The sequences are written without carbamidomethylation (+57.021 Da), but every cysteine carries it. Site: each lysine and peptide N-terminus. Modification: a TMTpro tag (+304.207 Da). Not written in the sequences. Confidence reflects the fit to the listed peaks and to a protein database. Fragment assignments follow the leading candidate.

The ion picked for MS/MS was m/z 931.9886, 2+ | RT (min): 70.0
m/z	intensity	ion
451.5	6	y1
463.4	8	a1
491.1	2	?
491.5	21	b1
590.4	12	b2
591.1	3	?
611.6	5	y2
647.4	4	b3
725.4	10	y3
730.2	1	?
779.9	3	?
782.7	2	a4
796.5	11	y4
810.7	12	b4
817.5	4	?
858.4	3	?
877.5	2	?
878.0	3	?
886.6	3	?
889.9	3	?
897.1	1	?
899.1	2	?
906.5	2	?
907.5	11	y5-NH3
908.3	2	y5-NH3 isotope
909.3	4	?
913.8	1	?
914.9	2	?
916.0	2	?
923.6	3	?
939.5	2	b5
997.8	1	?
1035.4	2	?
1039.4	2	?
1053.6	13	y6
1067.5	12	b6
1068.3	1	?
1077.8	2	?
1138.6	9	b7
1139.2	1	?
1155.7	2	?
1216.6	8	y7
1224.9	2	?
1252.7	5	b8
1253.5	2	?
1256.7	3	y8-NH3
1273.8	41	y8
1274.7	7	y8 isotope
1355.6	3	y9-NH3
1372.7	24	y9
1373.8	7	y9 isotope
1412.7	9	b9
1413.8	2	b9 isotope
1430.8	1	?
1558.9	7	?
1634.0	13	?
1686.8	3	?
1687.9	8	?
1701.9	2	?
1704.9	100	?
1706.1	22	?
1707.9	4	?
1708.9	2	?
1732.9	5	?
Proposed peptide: WVGYEQANCK
Conf.: 99%
Mods: only the fixed ones
Theoretical neutral mass: 1861.9642 Da
Precursor mass error: -0.8 ppm
Intensity explained: 53%
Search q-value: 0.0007
Neutral mass: 1861.963 Da
Cleavage: one end was not made by the enzyme

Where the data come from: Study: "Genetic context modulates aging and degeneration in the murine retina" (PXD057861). The sample was sourced from Mus musculus. Sample details: material: retina; mixed conditions: nine mouse strains at 4, 12 and 18 months, both sexes, plus pooled carrier channel. Peptides were produced with trypsin as the protease. Instrument = Orbitrap Eclipse; fragmentation = CID. Expect fragment mass errors of up to 0.5 m/z.